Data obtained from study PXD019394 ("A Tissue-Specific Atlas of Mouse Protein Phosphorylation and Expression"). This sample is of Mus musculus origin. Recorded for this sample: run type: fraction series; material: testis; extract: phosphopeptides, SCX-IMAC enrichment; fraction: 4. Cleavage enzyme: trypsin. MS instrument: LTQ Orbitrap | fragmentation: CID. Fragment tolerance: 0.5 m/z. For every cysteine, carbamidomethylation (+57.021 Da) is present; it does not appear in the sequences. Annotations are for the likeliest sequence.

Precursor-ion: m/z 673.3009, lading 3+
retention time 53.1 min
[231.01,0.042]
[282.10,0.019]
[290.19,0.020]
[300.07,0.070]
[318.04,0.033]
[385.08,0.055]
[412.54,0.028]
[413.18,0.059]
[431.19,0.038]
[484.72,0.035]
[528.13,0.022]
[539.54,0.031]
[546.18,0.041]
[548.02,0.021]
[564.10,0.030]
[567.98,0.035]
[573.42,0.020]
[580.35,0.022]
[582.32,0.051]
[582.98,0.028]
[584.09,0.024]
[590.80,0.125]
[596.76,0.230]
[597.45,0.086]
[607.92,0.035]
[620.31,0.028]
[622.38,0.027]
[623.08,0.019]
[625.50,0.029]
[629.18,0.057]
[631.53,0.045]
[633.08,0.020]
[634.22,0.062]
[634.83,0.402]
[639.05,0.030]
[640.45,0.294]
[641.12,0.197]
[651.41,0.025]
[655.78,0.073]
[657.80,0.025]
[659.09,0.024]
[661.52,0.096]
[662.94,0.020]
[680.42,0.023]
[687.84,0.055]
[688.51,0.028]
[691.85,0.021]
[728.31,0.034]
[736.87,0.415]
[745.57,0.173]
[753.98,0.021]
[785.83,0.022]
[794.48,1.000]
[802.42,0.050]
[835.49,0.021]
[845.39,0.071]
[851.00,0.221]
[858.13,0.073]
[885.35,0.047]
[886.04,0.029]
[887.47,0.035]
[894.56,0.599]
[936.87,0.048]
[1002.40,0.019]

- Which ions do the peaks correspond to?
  {"y12^2": 736.87, "y13^2": 794.48, "y14^2": 851.00, "y15^2": 894.56, "y16^3": 634.83, "b2": 231.01, "b3": 318.04, "b4": 431.19, "b5": 546.18, "y12-H3PO4^2": 687.84, "y13-H3PO4^2": 745.57, "y15-H3PO4^2": 845.39, "y15-H2O^3": 590.80, "b3-H2O": 300.07, "b12-H3PO4^2": 640.45, "b16-H3PO4^2": 887.47, "a3": 290.19, "y10^2 or y15^3": 596.76}

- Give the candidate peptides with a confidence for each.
  DDSLDLS(ph)PQGRLS(ph)DVLK
Estimated probability: 0.99

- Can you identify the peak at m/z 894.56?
  The ion y15^2 accounts for m/z 894.56: the last 15 residues (SLDLSPQGRLSDVLK), charge 2+.

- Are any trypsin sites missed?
  1, located after R11.

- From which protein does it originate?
  E3 ubiquitin-protein ligase TRIP12 (Trip12, G5E870), residues 1018 to 1034.